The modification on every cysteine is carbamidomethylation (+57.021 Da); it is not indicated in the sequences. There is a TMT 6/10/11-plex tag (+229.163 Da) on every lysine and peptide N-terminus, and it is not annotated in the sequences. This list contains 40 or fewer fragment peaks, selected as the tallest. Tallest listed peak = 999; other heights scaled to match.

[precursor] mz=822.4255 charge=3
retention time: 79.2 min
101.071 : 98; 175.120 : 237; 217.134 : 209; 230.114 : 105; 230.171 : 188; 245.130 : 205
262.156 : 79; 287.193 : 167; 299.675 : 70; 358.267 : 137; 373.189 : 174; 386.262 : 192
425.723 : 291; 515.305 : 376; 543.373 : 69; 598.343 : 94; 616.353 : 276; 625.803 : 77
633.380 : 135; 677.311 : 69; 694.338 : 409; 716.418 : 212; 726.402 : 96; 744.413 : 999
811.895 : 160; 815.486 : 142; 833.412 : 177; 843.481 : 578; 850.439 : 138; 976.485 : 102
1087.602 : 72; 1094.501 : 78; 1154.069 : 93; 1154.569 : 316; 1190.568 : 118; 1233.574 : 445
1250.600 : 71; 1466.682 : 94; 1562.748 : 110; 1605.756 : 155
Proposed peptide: GVETQVPFQPTSDRPVYCR
Assignment confidence: secure, 99%
Elemental formula: C105[13C]4H170N29[15N]O33S | Calculated mass: 2464.2372 Da | Error: +7.1 ppm | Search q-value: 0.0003 | Species: Desulfitobacterium hafniense | Observed mass: 2464.255 Da | Termini: one end was not made by the enzyme | Residues the ladder does not order: P7-F8, P10-D13, P15-C18
Identified fragments:
ion	m/z
Imm-Q	101.071
y1	175.120
internal PF-CO	217.134
internal TQ	230.114
intact tag	230.171
internal PF	245.130
b1	287.193
a2	358.267
internal PFQ	373.189
b2	386.262
y6^2	425.723
b3	515.305
b4-H2O	598.343
b4	616.353
y10^2	625.803
y5-NH3	677.311
y5	694.338
a5	716.418
b5-H2O	726.402
b5	744.413
y13^2	811.895
a6	815.486
y6-NH3	833.412
b6	843.481
y6	850.439
b8	1087.602
y10-NH3	1233.574
y10	1250.600
y13-NH3	1605.756

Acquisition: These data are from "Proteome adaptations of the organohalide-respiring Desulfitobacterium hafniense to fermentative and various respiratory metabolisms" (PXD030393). Derived from Desulfitobacterium hafniense DCB-2. Experimental condition: strain: DCB-2; material: cells; extract: OFF-Gel peptide fraction; fraction: 08. Proteins were proteolysed with trypsin. Which instrument and fragmentation? Orbitrap Fusion Lumos and HCD.